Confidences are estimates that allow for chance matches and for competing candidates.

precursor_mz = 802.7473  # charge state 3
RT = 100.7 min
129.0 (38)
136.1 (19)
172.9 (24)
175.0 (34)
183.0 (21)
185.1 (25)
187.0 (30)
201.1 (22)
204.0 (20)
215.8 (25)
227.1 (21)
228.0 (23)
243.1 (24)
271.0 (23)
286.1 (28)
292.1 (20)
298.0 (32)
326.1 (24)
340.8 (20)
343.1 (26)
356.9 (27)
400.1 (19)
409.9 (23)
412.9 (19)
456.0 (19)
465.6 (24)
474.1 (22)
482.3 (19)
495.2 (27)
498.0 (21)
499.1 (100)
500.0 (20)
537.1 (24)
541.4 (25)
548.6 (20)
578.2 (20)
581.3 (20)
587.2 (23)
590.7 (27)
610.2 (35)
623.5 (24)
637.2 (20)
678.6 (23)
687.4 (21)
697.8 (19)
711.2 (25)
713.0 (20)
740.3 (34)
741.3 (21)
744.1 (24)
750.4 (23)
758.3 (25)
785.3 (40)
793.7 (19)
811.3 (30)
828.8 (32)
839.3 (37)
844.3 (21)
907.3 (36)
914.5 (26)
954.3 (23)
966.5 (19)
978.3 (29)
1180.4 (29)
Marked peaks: 175.0 [y1], 499.1 [y4], 740.3 [y6], 839.3 [y7], 1180.4 [y10], 590.7 [y10²⁺], 271.0 [b2], 136.1 [b2²⁺], 400.1 [b3], 744.1 [b6], 243.1 [a2], 610.2 [y5-NH3 or y11-H2O²⁺], 500.0 [y4+i], 741.3 [y6+i]
Peptide call: VK[Carbamyl]EESQLPGTGGPEDVLQPVQR - 0.40

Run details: Sample origin: Homo sapiens. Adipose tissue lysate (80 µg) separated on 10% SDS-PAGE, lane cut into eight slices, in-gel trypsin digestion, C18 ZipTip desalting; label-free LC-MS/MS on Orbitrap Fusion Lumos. The sample: run type: fraction series; material: subcutaneous adipose tissue; fraction: gel slice 1. The proteins had been digested by trypsin. Analysis was carried out on Orbitrap Fusion Lumos. Fragments were measured at unit resolution, so match them within 0.5 m/z.